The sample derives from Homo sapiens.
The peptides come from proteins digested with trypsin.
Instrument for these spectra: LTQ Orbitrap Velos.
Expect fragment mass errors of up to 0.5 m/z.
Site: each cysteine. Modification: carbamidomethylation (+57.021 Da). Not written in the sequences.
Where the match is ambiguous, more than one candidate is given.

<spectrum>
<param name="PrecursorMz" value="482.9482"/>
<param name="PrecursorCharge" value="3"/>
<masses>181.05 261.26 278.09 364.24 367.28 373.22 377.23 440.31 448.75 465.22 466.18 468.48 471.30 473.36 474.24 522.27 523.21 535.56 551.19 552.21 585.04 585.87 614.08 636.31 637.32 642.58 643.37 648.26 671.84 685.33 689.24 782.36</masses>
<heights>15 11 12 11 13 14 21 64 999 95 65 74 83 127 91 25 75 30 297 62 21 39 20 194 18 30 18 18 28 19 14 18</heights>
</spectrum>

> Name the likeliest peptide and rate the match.
SATR(+6)EPPYR(+6)VPR(+6) (0.99)

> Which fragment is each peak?
- 377.23: y3
- 448.75: y7^2+
- 551.19: b5
- 648.26: b6
- 522.27: y4-17
- 523.21: a5
- 636.31: y10-17^2+ or y10-18^2+
- 552.21: b5 M+1

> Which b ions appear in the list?
b5 and b6.

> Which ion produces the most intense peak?
Identity of m/z 448.75: y7^2+ - the last 7 residues (PPYRVPR), charge 2+.